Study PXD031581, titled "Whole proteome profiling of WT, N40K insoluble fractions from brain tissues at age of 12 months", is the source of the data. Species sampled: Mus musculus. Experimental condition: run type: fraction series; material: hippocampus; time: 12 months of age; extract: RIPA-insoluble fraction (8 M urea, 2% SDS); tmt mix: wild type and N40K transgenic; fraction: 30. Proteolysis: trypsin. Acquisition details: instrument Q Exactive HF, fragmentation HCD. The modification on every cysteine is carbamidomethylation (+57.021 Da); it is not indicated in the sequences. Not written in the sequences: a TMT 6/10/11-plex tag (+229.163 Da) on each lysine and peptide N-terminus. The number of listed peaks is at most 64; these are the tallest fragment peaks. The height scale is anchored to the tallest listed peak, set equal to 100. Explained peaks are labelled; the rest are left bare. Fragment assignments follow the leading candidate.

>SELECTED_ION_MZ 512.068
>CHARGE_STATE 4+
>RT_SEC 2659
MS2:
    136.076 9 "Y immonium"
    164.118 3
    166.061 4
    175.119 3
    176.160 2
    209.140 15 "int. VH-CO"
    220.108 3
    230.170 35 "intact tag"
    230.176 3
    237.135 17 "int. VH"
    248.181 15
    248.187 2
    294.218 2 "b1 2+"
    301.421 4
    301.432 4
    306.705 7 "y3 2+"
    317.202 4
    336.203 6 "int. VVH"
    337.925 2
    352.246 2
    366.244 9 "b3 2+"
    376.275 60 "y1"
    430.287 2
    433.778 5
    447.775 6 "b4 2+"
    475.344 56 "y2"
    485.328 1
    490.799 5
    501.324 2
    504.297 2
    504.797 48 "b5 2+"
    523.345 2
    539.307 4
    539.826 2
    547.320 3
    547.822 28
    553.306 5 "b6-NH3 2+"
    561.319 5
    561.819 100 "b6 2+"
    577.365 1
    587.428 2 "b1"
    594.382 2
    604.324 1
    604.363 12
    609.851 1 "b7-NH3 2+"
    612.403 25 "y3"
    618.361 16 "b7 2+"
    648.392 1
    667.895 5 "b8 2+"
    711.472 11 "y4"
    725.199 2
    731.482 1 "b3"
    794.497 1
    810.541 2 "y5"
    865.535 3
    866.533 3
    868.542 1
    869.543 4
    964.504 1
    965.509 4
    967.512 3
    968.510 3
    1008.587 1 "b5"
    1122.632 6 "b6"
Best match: KGSYNNIVVHVK, 99%
Calculated monoisotopic mass: 2044.2402 Da
Bond coverage: 10 of 11
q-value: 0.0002
Protein: Laminin subunit alpha-2 (Lama2, Q60675)
Location: 2160-2171
Protein's organism: Mus musculus